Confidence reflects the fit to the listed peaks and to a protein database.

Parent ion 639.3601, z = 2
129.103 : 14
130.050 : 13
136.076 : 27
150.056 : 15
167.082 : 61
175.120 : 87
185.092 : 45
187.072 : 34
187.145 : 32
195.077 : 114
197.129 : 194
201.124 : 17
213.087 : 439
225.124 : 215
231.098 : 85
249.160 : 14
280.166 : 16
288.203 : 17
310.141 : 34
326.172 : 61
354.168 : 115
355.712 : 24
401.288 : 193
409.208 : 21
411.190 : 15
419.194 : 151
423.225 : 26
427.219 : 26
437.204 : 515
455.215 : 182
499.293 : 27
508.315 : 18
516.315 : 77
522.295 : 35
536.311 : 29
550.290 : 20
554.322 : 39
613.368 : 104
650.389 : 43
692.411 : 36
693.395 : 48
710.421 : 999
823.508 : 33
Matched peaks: 175.120 y1, 185.092 int(PD-CO), 197.129 a2, 213.087 int(PD), 225.124 b2, 231.098 int(ET), 288.203 y2, 310.141 int(PPD), 326.172 a3, 354.168 b3, 355.712 y6++, 401.288 y3, 423.225 int(LPPD), 427.219 a4, 437.204 b4-H2O, 455.215 b4, 499.293 y4-NH3, 516.315 y4, 536.311 int(PPDLL), 550.290 b5-H2O, 613.368 y5, 692.411 y6-H2O, 693.395 y6-NH3, 710.421 y6, 823.508 y7
Top hit: [Gln->pyro-Glu]-QLETLPPDLLR
Assignment confidence: confident
From protein: Leucine-rich alpha-2-glycoprotein (LRG1, P02750)
Protein positions: 199-209
Organism: Homo sapiens
Neutral mass: 1276.706 Da

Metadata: Source species: Homo sapiens. Spectra were acquired by HCD fragmentation.